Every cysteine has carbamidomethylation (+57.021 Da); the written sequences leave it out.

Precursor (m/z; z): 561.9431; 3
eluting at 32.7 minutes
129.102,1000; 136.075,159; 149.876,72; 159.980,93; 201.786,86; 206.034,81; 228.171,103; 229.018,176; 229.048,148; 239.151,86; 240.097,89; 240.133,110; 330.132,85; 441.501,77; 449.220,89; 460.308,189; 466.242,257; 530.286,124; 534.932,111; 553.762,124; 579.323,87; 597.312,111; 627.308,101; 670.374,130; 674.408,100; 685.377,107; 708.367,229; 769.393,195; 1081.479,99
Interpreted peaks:
129.10  b2++
136.08  immonium Y
449.22  y3-NH3
466.24  y3
579.32  y4
708.37  y5
Putative peptide: KKWQEEM[+15.9949]ELYRQ
Confidence: probable, 90%
Calculated monoisotopic mass: 1682.8086 Da
Precursor mass error: -0.7 ppm
Intensity explained: 41%
Taxon: Homo sapiens
Observed mass: 1682.807 Da

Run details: The sample was taken from Homo sapiens. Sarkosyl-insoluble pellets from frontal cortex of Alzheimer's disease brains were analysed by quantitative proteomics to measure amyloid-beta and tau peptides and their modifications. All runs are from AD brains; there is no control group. The protein sample was treated with Lys-N for digestion. MS/MS on Orbitrap Eclipse, fragmentation by HCD.